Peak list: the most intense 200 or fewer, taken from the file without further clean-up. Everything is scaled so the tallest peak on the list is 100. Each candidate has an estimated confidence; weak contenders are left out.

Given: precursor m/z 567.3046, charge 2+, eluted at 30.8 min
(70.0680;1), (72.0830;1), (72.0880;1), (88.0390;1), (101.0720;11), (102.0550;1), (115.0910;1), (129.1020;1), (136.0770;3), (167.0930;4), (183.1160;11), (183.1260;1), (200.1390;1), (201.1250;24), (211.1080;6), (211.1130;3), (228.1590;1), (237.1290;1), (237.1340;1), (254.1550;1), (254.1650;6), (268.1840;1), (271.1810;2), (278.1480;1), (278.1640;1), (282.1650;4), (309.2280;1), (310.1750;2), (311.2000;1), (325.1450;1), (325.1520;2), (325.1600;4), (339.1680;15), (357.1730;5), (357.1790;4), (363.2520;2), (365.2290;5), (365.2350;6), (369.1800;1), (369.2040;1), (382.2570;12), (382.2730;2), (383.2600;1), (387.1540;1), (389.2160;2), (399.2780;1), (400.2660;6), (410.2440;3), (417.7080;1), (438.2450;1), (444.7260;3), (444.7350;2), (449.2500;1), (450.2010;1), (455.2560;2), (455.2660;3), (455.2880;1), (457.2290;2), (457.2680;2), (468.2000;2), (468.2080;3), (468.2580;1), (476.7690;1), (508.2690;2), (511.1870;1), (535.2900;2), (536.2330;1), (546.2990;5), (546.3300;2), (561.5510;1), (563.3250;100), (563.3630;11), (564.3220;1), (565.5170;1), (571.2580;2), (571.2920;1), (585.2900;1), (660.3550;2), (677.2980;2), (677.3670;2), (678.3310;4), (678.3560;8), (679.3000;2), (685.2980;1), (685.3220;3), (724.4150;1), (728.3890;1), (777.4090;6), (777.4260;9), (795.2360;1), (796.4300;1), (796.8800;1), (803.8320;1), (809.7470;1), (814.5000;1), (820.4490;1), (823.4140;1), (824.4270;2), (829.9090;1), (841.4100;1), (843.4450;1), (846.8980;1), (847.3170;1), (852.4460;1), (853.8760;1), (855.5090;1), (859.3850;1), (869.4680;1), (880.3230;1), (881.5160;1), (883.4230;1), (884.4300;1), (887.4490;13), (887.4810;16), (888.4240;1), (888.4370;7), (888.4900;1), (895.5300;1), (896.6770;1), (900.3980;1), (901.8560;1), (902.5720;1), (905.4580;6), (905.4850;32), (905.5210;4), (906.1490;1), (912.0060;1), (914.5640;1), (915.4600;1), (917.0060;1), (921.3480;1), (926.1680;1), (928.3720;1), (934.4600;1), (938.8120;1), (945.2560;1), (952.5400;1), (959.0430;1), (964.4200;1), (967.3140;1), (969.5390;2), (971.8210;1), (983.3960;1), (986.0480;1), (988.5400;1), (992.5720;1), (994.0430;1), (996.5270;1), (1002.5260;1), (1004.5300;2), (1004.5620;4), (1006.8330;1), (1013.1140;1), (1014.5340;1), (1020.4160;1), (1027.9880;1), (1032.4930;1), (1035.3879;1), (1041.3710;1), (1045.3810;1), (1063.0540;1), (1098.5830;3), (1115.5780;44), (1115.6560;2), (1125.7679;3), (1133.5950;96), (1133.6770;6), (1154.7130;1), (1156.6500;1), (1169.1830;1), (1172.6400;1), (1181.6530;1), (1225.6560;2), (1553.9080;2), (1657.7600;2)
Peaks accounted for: 563.3250 (y4), 1133.5950 (p), 905.4850 (y7), 201.1250 (a2), 887.4810 (y7-H2O), 339.1680 (b3-H2O), 382.2570 (int(PRK)), 101.0720 (immonium Q), 777.4260 (y6), 678.3560 (y5), 211.1080 (b2-H2O), 546.2990 (y4-NH3), 1004.5620 (y8), 357.1790 (b3), 282.1650 (y4++), 136.0770 (immonium Y), 444.7350 (y7-NH3++), 824.4270 (b7), 310.1750 (y2), 660.3550 (y5-H2O), 389.2160 (y6++), 72.0830 (immonium V), 70.0680 (immonium P), 796.4300 (a7), 383.2600 (int(PRK) isotope), 476.7690 (b8++), 468.2580 (b8-NH3++), 449.2500 (y3-NH3), 88.0390 (immonium D), 102.0550 (a1), 888.4900 (y7-H2O isotope), 952.5400 (b8)
Sequence: EVQVDPRKY (secure, 99%)
Molecular formula: C50H80N14O16
Calculated monoisotopic mass: 1132.5877 Da
Error: +6.1 ppm
Bonds covered: 7 of 8
Protein's organism: Homo sapiens
Precursor neutral mass: 1132.595 Da
Residues the ladder does not order: P6-R7

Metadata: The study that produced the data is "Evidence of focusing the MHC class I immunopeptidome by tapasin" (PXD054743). The sample was prepared from Homo sapiens. The study asks whether the peptide-editing chaperone tapasin focuses the MHC class I peptide repertoire toward high-affinity ligands. MHC class I peptides were eluted from 721.220 cells engineered to express tapasin and one of three closely related allomorphs: HLA-B*44:02 (tapasin dependent), HLA-B*44:05 (tapasin independent) or HLA-B*44:05 W147A (tapasin dependent). The peptides of each line were fractionated into pools and analysed by mass spectrometry. Experimental condition: strain: LCL 721.220; material: B-lymphoblast cell line; genotype: HLA-B*44:02 with tapasin; extract: MHC class I immunoaffinity purified peptides, acid eluted; fraction: 8. The peptides were measured without protease digestion. Spectrometer: TripleTOF 5600.